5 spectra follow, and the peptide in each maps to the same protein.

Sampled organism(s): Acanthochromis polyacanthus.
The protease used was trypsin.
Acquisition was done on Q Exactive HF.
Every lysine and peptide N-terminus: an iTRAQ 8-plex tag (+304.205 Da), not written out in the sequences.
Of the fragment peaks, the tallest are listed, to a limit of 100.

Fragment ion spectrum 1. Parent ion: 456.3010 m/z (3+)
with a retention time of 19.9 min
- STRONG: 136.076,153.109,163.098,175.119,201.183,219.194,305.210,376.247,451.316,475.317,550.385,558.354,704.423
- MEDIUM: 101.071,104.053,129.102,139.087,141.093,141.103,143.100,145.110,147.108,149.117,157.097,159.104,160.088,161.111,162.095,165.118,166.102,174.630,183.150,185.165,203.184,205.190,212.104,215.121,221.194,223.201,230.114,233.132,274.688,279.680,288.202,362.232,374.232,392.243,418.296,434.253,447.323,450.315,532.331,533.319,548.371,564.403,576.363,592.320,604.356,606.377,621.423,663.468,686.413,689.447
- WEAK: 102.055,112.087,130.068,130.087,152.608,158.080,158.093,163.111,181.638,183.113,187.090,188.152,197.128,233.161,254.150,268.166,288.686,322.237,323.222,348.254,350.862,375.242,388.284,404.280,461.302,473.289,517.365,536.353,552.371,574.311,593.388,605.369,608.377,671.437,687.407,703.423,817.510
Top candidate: AVTQLVK
ID confidence: 99%
Also possible: none close
Annotation: immonium Q 101.071 | whole tag 305.210 | a_1+ 348.254 | b_1+ 376.247 | a_2+ 447.323 | y_1+ 451.316 | b_2+ 475.317 | a_3+ 548.371 | y_2+ 550.385 | b_3-H2O+ 558.354 | b_3+ 576.363 | y_3+ 663.468 | b_4-H2O+ 686.413 | b_4+ 704.423 | b_5+ 817.510

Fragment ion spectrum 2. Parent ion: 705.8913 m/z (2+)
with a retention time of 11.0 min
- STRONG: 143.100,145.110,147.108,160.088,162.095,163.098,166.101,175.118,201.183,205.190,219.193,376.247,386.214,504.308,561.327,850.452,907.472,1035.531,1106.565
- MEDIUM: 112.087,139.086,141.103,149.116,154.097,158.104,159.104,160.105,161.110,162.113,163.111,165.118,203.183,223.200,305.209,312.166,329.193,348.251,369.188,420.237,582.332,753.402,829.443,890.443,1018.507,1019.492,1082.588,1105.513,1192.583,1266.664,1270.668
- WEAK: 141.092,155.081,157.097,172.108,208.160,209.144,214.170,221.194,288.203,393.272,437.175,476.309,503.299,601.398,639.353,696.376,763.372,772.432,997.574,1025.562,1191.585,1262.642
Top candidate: AQGPGGGPVGPGR
ID confidence: 99%
Also possible: none close
Annotation: immonium R-NH3 112.087 | y_1+ 175.118 | y_3-NH3+ 312.166 | y_3+ 329.193 | a_1+ 348.251 | y_4-NH3+ 369.188 | b_1+ 376.247 | y_4+ 386.214 | a_2+ 476.309 | b_2+ 504.308 | b_3+ 561.327 | y_6+ 582.332 | y_7+ 639.353 | y_8+ 696.376 | y_9+ 753.402 | b_6+ 772.432 | b_7+ 829.443 | y_10+ 850.452 | y_11-NH3+ 890.443 | y_11+ 907.472 | a_9+ 997.574 | y_12-NH3+ 1018.507 | b_9+ 1025.562 | y_12+ 1035.531 | b_10+ 1082.588

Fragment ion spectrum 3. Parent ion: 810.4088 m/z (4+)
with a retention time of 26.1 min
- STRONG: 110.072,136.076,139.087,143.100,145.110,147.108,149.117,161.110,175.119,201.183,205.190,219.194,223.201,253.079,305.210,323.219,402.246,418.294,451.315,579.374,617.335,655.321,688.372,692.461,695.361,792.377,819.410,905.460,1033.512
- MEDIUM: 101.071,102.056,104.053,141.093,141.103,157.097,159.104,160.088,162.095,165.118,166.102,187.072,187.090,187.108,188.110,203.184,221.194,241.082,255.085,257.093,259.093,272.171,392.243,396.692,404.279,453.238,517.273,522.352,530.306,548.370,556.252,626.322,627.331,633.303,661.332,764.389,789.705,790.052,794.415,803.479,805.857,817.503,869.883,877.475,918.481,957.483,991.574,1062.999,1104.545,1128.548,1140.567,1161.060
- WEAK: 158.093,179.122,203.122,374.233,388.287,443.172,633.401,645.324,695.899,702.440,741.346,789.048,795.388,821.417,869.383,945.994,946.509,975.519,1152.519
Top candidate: SSTDVYKGSVEEGEEDVMASQGGLR
ID confidence: 90%
Also possible: none close
Annotation: immonium Q 101.071 | immonium E 102.056 | immonium M 104.053 | immonium Y 136.076 | y_1-NH3+ 158.093 | y_1+ 175.119 | whole tag 305.210 | b_1+ 392.243 | y_4+ 402.246 | y_5+ 530.306 | y_6+ 617.335 | y_7+ 688.372 | b_4+ 695.361 | b_5+ 794.415 | y_8+ 819.410 | y_9+ 918.481 | b_12++ 945.994 | b_6+ 957.483 | y_10+ 1033.512 | b_16++ 1161.060

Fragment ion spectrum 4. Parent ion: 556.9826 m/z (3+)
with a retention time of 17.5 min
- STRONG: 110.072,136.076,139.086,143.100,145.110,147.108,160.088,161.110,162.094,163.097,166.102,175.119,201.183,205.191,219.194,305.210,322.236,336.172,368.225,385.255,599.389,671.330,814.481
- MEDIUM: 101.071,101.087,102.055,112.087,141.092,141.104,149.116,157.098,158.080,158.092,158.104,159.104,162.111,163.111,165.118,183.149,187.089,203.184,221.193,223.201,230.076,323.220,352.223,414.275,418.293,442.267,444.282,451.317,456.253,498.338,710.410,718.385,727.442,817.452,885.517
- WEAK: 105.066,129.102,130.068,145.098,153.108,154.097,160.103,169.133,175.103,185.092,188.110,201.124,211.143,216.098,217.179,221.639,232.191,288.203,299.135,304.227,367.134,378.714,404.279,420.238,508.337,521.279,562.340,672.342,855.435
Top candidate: HGGDIASQTLPIR
ID confidence: 99%
Also possible: none close
Annotation: immonium Q 101.071 | immonium H 110.072 | immonium R-NH3 112.087 | y_1-NH3+ 158.092 | y_1+ 175.119 | b_1++ 221.639 | int. GGD 230.076 | y_2+ 288.203 | whole tag 305.210 | b_4++ 336.172 | y_3-NH3+ 368.225 | y_3+ 385.255 | a_1+ 414.275 | b_1+ 442.267 | y_4+ 498.338 | y_5+ 599.389 | b_4+ 671.330 | y_6-NH3+ 710.410 | y_6+ 727.442 | y_7+ 814.481 | y_8+ 885.517

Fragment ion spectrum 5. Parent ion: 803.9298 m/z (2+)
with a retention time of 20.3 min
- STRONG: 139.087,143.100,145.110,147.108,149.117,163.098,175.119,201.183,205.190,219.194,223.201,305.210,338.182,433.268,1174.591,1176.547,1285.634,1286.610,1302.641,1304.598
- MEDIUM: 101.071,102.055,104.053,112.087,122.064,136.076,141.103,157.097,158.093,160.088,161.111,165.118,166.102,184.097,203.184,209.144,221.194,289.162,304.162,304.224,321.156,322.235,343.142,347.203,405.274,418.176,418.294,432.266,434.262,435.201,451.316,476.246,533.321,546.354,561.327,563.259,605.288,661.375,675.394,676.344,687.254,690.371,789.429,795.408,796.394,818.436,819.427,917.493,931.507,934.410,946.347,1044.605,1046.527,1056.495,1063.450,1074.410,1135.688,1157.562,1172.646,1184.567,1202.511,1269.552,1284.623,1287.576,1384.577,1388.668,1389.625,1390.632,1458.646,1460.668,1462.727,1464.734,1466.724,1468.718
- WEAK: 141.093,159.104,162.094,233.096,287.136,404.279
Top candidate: QQEQLLQMER
ID confidence: 99%
Also possible: none close
Annotation: immonium Q 101.071 | immonium E 102.055 | immonium M 104.053 | immonium R-NH3 112.087 | y_1-NH3+ 158.093 | y_1+ 175.119 | y_2-NH3+ 287.136 | y_2+ 304.162 | whole tag 305.210 | a_1+ 405.274 | y_3-NH3+ 418.176 | b_1+ 433.268 | y_3+ 435.201 | b_2+ 561.327 | y_4+ 563.259 | y_5+ 676.344 | b_3+ 690.371 | y_6+ 789.429 | parent-NH3++ 795.408 | b_4+ 818.436 | y_7+ 917.493 | b_5+ 931.507 | b_6+ 1044.605 | y_8+ 1046.527 | y_9-NH3+ 1157.562 | b_7+ 1172.646 | y_9+ 1174.591
Likely co-fragmented peptide: QLEEAEEEATR/2 at m/z 804.91, with y_3+ 347.203 | y_4+ 476.246 | b_2+ 546.354 | y_5+ 605.288 | b_3+ 675.394 | y_8+ 934.410 | y_9+ 1063.450

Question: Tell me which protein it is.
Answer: Bassoon presynaptic cytomatrix protein (BSN, A0A3Q1ESJ5).